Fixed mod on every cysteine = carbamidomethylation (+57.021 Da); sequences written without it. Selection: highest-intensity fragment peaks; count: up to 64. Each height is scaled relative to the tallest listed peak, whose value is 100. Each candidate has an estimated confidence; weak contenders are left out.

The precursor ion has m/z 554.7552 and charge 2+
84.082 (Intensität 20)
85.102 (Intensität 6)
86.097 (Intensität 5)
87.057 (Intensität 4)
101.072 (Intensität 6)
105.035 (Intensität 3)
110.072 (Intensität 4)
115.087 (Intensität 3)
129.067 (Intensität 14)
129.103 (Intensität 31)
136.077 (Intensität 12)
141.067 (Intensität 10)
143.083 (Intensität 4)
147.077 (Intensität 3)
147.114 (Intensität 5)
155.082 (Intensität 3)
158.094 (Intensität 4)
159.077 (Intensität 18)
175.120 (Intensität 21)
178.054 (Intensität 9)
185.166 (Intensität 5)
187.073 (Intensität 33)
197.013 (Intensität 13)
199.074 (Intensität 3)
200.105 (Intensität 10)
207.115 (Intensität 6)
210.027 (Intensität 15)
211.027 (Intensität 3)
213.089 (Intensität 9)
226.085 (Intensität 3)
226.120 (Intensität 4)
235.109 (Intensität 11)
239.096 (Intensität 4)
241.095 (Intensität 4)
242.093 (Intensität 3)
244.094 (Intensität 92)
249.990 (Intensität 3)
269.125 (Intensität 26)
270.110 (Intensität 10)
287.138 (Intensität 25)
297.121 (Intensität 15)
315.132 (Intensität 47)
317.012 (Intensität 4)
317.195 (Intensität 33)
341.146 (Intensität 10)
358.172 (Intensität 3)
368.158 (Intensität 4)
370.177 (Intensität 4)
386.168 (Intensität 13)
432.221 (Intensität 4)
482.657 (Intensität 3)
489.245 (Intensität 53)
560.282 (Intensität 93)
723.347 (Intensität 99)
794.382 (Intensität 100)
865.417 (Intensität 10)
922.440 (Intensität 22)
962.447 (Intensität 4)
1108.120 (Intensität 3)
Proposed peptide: ADGAAYAGDAAR, probability 99%
Monoisotopic mass: 1107.4945 Da
Precursor error: +1.2 ppm
Share of listed intensity explained: 76%
Bond coverage: 9 of 11
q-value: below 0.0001
Peak annotations: 101.072 GA-CO internal; 115.087 AA-CO internal; 129.067 GA internal; 136.077 imm Y; 143.083 AA internal; 158.094 y1-NH3; 159.077 a2; 175.120 y1; 187.073 b2; 200.105 GAA internal; 207.115 AY-CO internal; 226.085 b3-H2O; 235.109 AY internal; 244.094 b3; 287.138 a4; 297.121 b4-H2O; 315.132 b4; 317.195 y3; 358.172 a5; 368.158 b5-H2O; 386.168 b5; 432.221 y4; 489.245 y5; 560.282 y6; 723.347 y7; 794.382 y8; 865.417 y9; 922.440 y10

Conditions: Enzyme used for proteolysis: trypsin. The mass spectrometer used for acquisition was Q Exactive.